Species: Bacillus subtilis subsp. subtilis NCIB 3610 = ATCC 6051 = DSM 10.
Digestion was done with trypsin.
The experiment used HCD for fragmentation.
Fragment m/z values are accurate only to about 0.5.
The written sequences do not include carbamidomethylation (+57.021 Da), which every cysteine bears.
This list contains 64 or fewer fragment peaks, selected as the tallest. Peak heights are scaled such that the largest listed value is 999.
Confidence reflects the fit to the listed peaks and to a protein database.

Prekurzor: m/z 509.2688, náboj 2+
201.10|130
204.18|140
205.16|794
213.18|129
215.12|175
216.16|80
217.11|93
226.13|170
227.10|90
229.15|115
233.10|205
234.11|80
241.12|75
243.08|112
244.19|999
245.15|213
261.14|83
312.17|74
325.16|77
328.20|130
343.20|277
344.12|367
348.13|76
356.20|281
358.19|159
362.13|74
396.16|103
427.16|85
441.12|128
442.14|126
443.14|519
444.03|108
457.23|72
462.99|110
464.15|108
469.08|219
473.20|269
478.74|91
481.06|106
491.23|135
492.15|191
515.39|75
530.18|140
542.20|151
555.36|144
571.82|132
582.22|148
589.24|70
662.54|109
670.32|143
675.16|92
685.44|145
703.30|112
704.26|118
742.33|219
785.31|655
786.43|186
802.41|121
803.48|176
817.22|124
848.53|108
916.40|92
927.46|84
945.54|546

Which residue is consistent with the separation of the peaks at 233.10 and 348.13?
Here the gap is 115.03, a match for aspartate (D) with its residue mass of 115.03.

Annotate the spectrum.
{"y2": 244.19, "y3": 343.20, "y5": 555.36, "y6": 670.32, "y7": 785.31, "y8": 916.40, "b2": 233.10, "b3": 348.13, "y2-H2O": 226.13, "y3-H2O": 325.16, "b2-H2O": 215.12, "a2": 205.16, "y7+i": 786.43}

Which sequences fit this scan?
TMDDLVVPK (confident, 99%)

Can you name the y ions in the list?
y2, y3, y5, y6, y7 and y8.